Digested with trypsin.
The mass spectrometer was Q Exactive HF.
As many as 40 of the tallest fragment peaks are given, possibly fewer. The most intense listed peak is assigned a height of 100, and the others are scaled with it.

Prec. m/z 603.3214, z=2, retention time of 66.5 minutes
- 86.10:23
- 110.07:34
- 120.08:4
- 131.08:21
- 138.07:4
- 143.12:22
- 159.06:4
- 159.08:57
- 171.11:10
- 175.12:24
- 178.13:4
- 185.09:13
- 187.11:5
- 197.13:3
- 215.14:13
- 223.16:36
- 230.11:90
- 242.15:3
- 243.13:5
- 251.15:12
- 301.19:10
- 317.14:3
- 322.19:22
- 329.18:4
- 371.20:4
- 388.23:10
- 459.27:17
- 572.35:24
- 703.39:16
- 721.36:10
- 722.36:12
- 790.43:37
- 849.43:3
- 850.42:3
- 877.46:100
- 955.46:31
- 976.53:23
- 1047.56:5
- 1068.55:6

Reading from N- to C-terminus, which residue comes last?
That is arginine (R).

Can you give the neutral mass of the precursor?
Applying (m/z − 1.00728) × 2 yields 1204.628 Da.

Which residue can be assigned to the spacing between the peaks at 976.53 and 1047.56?
The residue mass of alanine (A) is 71.04, which matches the gap of 71.03.

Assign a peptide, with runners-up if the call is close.
SAAVSSMLAAAAR
Reliability: confident, 99%

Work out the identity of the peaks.
y9 877.46; b3 230.11; b2 159.08; y8 790.43; y1 175.12; y6 572.35; imm L/I 86.10; y10 976.53; internal AV-CO 143.12; a2 131.08; y5 459.27; y7 703.39; y4 388.23; internal AV 171.11; a4 301.19; internal VS 187.11; y11 1047.56; y4-NH3 371.20; b4 329.18; internal AAV 242.15

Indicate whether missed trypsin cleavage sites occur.
The peptide contains none.